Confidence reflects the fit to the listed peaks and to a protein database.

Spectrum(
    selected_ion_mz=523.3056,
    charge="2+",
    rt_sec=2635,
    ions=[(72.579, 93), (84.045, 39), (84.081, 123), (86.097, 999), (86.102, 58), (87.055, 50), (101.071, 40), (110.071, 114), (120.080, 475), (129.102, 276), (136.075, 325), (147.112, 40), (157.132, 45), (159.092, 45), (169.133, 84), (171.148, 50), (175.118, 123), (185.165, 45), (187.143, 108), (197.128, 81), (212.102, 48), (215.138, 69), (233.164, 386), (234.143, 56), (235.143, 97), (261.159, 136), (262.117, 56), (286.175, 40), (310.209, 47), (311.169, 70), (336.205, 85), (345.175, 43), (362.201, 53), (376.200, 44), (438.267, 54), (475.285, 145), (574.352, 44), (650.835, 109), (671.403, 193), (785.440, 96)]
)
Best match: IFNPVLQSK (prob. 99%)
Modified residues: none; Molecular formula: C49H80N12O13; Calculated monoisotopic mass: 1044.5968 Da; Share of listed intensity explained: 73%; Backbone bonds with an ion: 7 of 8; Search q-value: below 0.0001; Source protein: Deoxyribodipyrimidine photo-lyase (phrA, A0A0K2G6U9); Taxon: Nitrospira moscoviensis; Precursor neutral mass: 1044.597 Da
Ions assigned:
y1 147.112
y2 234.143
y3 362.201
y4 475.285
y5 574.352
y6 671.403
y6(2+) 336.205
y7 785.440
b2 261.159
y1-H2O 129.102
y3-NH3 345.175
a2 233.164
internal PV-CO 169.133
internal PV 197.128
internal NP 212.102
internal FN 262.117
internal PVL 310.209
internal NPV 311.169
internal PVLQ 438.267
Q-NH3 immonium 84.045
K-NH3 immonium 84.081
L/I immonium 86.097
N immonium 87.055
Q immonium 101.071
F immonium 120.080

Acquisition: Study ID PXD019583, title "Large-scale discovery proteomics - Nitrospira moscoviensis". Material from Nitrospira moscoviensis was analysed. Enzyme used for proteolysis: trypsin. Recorded on Q Exactive.